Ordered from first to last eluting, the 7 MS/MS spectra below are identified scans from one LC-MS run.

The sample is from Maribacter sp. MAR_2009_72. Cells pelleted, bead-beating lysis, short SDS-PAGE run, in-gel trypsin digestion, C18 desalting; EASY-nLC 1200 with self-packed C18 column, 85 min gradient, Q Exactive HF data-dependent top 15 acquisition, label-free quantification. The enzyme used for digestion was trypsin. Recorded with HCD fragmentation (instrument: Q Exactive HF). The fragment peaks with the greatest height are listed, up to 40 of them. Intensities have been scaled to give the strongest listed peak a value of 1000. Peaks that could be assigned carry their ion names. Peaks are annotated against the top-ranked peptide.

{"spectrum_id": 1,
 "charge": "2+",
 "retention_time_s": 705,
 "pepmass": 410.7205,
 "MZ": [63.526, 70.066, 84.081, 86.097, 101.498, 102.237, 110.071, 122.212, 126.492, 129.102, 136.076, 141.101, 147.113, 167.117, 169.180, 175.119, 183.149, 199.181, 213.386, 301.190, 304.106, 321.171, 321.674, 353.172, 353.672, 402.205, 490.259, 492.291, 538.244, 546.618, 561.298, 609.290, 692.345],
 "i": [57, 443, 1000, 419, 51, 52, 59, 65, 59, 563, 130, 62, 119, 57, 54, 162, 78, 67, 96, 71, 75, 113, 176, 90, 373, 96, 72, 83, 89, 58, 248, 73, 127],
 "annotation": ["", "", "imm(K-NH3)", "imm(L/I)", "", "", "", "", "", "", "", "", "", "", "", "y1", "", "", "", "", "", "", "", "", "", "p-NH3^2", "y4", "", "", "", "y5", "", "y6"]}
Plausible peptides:
1) KMASIDR (prob. 0.98)
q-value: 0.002
Order not fixed by the main ion series: S4-D6

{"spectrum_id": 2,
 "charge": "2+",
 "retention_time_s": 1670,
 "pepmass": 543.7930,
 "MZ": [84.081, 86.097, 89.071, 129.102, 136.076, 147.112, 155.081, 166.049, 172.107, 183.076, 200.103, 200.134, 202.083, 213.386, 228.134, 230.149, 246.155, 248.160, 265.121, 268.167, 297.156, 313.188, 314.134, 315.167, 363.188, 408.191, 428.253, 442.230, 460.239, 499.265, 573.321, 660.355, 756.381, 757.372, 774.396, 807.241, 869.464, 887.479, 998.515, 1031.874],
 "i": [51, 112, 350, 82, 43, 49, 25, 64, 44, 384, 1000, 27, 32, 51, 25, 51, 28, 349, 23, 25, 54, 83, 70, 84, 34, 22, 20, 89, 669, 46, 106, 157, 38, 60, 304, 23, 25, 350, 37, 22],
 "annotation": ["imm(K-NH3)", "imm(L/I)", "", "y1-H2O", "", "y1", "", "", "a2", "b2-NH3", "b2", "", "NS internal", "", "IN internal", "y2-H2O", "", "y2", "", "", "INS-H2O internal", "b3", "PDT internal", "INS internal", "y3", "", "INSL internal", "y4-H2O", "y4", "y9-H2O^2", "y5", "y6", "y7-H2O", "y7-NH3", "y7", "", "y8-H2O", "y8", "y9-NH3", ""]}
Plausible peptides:
1) AQINSLPDTK (prob. 0.99)
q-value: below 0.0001
Order not fixed by the main ion series: A1-Q2

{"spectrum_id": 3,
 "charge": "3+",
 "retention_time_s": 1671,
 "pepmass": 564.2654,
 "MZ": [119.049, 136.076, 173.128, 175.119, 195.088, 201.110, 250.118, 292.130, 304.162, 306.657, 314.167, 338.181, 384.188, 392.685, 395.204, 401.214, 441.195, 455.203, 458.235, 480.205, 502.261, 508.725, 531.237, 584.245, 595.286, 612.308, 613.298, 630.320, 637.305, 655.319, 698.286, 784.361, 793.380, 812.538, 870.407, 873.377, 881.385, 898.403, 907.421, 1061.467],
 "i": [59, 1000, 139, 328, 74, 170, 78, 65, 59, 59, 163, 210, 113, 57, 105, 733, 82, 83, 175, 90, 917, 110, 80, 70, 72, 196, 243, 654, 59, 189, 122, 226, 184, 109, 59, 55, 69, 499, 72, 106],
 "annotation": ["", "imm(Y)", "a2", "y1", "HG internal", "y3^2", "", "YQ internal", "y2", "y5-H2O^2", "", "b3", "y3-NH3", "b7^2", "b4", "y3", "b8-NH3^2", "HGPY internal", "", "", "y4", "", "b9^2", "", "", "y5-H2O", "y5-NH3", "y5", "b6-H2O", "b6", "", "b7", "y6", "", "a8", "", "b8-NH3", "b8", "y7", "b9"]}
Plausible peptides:
1) TVHGPYENYQTPER (prob. 0.99)
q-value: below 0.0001
Order not fixed by the main ion series: T1-H3, P5-Y6

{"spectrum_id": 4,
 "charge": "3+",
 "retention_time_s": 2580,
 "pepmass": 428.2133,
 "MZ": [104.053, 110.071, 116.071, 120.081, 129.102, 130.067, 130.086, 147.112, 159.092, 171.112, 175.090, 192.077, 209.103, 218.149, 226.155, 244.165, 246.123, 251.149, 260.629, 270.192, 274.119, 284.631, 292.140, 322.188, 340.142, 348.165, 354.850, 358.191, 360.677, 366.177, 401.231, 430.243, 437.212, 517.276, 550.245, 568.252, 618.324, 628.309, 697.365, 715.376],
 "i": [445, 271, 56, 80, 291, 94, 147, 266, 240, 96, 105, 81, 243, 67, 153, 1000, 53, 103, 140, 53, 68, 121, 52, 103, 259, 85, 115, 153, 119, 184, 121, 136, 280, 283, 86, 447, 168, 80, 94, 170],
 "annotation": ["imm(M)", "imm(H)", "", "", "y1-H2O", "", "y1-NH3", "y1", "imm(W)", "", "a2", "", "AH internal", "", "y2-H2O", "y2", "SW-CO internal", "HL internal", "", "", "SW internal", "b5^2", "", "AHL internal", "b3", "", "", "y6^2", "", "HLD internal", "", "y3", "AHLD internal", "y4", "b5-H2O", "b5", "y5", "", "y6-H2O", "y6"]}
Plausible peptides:
1) MAHLDPTSWPK (prob. 0.99)
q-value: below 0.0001
Order not fixed by the main ion series: M1-H3, L4-D5

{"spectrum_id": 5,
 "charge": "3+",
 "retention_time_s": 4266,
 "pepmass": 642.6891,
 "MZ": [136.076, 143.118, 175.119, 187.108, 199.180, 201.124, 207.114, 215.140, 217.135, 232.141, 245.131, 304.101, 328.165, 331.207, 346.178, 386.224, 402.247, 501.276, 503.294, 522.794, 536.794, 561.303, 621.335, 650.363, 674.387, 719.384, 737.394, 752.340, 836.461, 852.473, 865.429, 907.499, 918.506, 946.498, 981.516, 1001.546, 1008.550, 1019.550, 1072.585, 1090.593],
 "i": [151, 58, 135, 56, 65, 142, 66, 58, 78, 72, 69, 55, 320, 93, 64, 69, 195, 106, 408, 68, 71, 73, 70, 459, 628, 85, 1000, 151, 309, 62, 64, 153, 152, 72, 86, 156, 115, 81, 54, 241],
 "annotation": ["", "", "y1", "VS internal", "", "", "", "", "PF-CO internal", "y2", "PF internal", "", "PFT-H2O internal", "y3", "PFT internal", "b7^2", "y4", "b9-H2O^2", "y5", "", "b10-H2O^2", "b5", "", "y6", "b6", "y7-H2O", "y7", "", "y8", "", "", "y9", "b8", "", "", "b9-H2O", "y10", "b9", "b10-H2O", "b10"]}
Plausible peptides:
1) KFVDALPFTAVSFTAVGR (prob. 0.99)
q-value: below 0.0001
Order not fixed by the main ion series: K1-A5

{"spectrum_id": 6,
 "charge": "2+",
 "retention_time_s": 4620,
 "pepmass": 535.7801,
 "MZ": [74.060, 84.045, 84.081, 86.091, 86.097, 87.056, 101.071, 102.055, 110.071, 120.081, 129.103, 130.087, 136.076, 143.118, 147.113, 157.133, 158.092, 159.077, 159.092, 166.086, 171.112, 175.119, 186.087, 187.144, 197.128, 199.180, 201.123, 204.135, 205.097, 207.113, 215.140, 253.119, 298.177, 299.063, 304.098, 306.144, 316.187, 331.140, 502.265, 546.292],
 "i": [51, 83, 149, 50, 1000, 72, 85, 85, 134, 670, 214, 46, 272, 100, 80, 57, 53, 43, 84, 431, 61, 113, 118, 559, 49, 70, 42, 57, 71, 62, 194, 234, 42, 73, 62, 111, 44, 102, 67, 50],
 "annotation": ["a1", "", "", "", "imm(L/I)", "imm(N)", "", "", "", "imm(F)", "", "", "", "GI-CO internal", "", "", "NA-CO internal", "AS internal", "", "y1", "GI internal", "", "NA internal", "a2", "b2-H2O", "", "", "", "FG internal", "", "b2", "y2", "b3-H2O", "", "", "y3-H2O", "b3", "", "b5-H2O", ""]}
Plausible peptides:
1) TITFGINASF (prob. 0.90)
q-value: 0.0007
Order not fixed by the main ion series: T1-I2, F4-A8

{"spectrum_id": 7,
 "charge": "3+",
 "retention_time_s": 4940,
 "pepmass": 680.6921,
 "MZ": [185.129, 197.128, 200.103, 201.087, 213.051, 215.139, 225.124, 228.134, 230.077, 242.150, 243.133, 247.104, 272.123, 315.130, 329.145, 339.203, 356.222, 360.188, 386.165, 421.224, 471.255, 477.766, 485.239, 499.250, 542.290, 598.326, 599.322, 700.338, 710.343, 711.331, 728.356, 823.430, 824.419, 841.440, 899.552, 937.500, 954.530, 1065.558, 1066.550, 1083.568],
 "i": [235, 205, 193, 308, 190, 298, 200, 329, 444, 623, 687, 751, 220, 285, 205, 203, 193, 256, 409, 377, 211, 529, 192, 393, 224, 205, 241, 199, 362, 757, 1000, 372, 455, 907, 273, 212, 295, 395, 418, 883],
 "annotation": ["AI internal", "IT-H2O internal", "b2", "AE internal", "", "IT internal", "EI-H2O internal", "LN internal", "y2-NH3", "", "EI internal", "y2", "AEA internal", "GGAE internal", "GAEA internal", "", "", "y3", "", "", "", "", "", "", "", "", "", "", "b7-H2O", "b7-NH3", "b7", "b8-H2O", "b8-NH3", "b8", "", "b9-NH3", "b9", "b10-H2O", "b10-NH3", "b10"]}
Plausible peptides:
1) QAAITNEILEIVGGAEALNN (prob. 0.90)
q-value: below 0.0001
Order not fixed by the main ion series: Q1-A2, A3-E7, I11-A17